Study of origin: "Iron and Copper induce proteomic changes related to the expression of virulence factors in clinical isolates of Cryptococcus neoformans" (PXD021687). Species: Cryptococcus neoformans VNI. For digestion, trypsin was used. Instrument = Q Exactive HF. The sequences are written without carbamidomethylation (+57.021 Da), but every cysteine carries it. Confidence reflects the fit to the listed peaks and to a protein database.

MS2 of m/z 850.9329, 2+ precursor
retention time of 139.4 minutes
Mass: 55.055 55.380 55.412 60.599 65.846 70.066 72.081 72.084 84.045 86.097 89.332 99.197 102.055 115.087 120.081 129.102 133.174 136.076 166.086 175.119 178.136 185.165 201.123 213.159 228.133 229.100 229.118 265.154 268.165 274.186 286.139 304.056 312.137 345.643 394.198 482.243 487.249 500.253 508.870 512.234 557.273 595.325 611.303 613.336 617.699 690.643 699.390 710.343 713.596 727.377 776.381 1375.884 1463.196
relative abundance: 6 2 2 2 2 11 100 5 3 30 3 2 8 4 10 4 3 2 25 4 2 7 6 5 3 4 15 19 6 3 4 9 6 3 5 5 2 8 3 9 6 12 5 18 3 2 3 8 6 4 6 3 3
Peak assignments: [(166.086, "y1+ +F"), (265.154, "y2+ +V"), (394.198, "y3+ +E"), (776.381, "y7+"), (268.165, "b3+ +GLP"), (500.253, "b5+ +MT"), (613.336, "b6+ +L"), (727.377, "b7+ +N"), (482.243, "b5-H2O+"), (595.325, "b6-H2O+"), (201.123, "int. VE-CO"), (228.133, "int. LN"), (229.100, "int. PM"), (229.118, "int. VE"), (286.139, "int. EGV"), (512.234, "int. PEGVE"), (557.273, "int. PMTLN"), (611.303, "int. PEGVEV"), (70.066, "immonium P"), (72.081, "immonium V"), (84.045, "immonium E-H2O"), (86.097, "immonium L/I"), (102.055, "immonium E"), (120.081, "immonium F")]
Peptide call: GLPMTLNPTPEGVEVF
Estimated confidence: confident, 99%
Alternatives: none found
Elemental formula: C77H121N17O24S
Calculated monoisotopic mass: 1699.8491 Da
Precursor mass error: +1.3 ppm
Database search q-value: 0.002
From protein: Bifunctional purine biosynthetic protein ADE5,7 (ADE57, J9VYP5)
Position in protein: 371-386
Protein's organism: Cryptococcus neoformans
Measured neutral mass: 1699.851 Da
Specificity: one end was not made by the enzyme